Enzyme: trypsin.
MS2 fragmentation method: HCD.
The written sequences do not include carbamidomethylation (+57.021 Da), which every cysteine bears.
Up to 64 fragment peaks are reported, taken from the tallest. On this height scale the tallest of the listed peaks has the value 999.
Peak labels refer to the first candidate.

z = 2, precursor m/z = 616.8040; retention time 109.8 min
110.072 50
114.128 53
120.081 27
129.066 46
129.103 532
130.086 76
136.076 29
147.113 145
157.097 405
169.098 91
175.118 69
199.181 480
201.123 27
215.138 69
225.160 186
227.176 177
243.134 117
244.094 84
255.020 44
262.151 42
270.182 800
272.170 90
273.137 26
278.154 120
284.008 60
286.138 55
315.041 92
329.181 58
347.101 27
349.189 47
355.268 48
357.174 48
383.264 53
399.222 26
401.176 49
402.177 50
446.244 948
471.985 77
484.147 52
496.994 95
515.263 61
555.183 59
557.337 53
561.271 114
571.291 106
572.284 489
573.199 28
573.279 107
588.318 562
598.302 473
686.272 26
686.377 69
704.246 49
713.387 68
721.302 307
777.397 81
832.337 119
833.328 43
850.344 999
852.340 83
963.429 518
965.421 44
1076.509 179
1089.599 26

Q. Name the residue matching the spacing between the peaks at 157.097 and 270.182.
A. The observed gap, 113.085, agrees with the residue mass of leucine or isoleucine (L/I), 113.084.

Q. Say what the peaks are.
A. 147.113 y1; 278.154 y2; 349.189 y3; 446.244 y4; 561.271 y5; 721.302 y6; 850.344 y7; 963.429 y8; 1076.509 y9; 157.097 b2; 270.182 b3; 383.264 b4; 130.086 y1-NH3; 832.337 y7-H2O; 129.103 a2; 355.268 a4; 169.098 int PA; 199.181 int LI-CO; 215.138 int IE-CO; 227.176 int LI; 243.134 int IE

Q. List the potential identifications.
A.
1. GVLIECDPAMK (very strong)